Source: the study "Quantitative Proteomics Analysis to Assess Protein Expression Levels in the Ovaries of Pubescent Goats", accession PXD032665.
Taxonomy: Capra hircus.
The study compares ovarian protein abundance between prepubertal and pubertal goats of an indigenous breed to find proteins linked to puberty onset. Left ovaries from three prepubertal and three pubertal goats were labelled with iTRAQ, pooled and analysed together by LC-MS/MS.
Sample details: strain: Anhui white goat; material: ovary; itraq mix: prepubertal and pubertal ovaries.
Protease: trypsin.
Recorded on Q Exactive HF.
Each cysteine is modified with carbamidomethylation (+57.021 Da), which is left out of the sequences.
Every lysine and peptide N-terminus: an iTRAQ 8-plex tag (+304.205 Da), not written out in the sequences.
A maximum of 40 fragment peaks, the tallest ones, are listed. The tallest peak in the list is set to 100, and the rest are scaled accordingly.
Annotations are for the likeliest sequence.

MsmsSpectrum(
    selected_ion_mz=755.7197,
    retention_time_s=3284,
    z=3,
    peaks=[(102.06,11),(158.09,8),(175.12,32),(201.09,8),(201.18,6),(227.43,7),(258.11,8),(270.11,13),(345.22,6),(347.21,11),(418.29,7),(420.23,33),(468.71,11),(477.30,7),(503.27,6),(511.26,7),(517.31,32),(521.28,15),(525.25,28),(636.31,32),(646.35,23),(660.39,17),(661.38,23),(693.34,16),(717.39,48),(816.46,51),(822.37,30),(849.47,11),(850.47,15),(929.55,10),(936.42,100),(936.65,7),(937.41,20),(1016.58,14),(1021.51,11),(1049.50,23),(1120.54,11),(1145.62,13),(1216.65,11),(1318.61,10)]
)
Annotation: 102.06 -> imm E, 158.09 -> y1-NH3, 175.12 -> y1, 201.09 -> AE internal, 258.11 -> AEG internal, 347.21 -> y3, 420.23 -> b1, 503.27 -> b2-H2O, 517.31 -> y5, 521.28 -> b2, 636.31 -> b3, 646.35 -> y6, 693.34 -> b4, 717.39 -> y7, 816.46 -> y8, 822.37 -> b5, 929.55 -> y9, 936.42 -> b6, 1016.58 -> y10, 1021.51 -> a7, 1049.50 -> b7, 1120.54 -> b8, 1145.62 -> y11, 1216.65 -> y12, 1318.61 -> b10-H2O
Plausible peptides:
- DTN(deam)GENIAESLVAEGLATR [almost certain, 99%]
Molecular formula: C87[13C]7H157N26[15N]O37
Precursor error: -2.9 ppm
Backbone bonds with an ion: 16 of 18
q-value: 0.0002
Measured neutral mass: 2264.137 Da